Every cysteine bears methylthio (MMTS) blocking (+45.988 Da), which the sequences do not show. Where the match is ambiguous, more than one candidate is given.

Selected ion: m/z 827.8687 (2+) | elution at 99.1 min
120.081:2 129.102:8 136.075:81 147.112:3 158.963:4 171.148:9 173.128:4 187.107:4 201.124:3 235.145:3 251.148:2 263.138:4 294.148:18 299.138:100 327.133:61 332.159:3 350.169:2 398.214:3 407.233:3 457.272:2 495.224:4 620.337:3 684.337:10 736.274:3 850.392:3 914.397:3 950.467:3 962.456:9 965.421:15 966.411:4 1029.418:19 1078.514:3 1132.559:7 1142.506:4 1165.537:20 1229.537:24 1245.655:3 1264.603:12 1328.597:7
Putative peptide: YYVSIDDDYNIM(+15.99)K
Reliability: 99%
Elemental formula: C74H107N15O26S; Monoisotopic mass: 1653.7232 Da; Error: -0.2 ppm; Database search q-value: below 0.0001; Protein's organism: Saccharomyces cerevisiae; Observed mass: 1653.723 Da; Residues whose order the peaks leave open: Y9-N10
Peaks accounted for: 299.138 (a2), 136.075 (Imm-Y), 327.133 (b2), 1229.537 (y10), 1165.537 (y10-64), 1029.418 (y8), 294.148 (y2), 965.421 (y8-64), 1264.603 (y11-64), 684.337 (y5), 129.102 (y1-18), 1328.597 (y11), 187.107 (internal VS), 173.128 (internal SI-28), 1142.506 (y9), 495.224 (b4-18), 263.138 (internal YV), 235.145 (internal YV-28), 620.337 (y5-64), 147.112 (y1), 332.159 (internal YVS-18), 201.124 (internal SI), 407.233 (y3), 850.392 (y7-64), 914.397 (y7), 350.169 (internal YVS)

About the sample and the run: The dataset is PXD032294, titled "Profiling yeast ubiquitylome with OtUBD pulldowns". Organism of origin: Saccharomyces cerevisiae. The sample: material: whole cell lysate, affinity pulldown eluate; medium: YPD; time: mid-exponential phase. Protein cleavage by trypsin. Spectra from Q Exactive.